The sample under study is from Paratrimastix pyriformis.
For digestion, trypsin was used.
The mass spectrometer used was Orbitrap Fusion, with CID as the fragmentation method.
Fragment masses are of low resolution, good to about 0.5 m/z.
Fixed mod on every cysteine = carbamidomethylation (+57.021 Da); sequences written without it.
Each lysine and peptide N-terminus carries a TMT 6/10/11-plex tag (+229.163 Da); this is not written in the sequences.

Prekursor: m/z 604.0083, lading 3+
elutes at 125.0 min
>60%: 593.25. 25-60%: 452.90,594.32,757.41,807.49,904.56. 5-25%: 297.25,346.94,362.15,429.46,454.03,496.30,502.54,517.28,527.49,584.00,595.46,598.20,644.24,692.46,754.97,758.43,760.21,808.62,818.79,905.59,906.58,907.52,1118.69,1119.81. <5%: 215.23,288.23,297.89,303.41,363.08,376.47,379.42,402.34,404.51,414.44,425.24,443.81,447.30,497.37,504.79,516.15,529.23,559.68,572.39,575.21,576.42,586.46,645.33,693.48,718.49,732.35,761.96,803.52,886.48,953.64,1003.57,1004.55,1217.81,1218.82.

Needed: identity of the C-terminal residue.
That is arginine (R).

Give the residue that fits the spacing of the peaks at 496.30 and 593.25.
The gap is 96.95, which matches proline (P), residue mass 97.05.

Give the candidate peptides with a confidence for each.
1. AIDDLFVDVPAHLR (0.99)

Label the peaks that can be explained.
- 593.25: y5
- 757.41: b5
- 904.56: b6
- 452.90: b6²⁺
- 807.49: y7
- 594.32: y5+i
- 502.54: b7²⁺
- 758.43: b5+i
- 808.62: y7+i
- 905.59: b6+i
- 1118.69: b8
- 346.94: y6²⁺
- 644.24: b4
- 692.46: y6
- 527.49: y9²⁺
- 584.00: y10²⁺
- 496.30: y4
- 645.33: b4+i
- 1217.81: b9
- 425.24: y3
- 1003.57: b7
- 1218.82: b9+i
- 404.51: y7²⁺
- 529.23: b3
- 288.23: y2
- 761.96: b12²⁺
- 886.48: b6-H2O
- 497.37: y4+i

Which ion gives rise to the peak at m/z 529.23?
The ion b3 accounts for m/z 529.23: the first 3 residues (AID), charge 1+.

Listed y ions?
y2, y3, y4, y5, y6, y7, y9 and y10.

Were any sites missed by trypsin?
Zero.

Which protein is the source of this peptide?
glycine dehydrogenase (aminomethyl-transferring) (PAPYR_3126, A0ABQ8UMW0), residues 52 to 65 (not unique: other genes encoding it, 1).